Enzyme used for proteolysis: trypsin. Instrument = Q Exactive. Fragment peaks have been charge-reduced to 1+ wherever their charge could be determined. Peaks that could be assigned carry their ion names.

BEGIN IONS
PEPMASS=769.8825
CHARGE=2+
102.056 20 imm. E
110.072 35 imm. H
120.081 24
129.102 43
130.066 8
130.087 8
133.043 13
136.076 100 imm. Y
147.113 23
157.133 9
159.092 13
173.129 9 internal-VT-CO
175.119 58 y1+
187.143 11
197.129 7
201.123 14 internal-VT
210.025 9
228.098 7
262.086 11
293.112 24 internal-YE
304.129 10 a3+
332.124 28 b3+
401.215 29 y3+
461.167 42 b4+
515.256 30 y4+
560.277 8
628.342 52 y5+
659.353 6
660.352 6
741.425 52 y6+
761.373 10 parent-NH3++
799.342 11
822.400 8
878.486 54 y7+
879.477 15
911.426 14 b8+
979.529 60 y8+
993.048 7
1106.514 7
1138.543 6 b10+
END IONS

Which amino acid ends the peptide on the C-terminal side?
Residue: arginine (R).

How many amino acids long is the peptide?
Length: 13 residues.

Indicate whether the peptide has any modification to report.
Yes, list cyclisation to pyroglutamate on the N-terminus.

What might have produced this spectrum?
(pyro)-QGYEVTHLLNPER
Assignment confidence: 0.99

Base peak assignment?
m/z 136.076 = imm. Y; the immonium ion of tyrosine.

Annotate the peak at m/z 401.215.
Peak at m/z 401.215, assigned y3+: the last 3 residues (PER), charge 1+.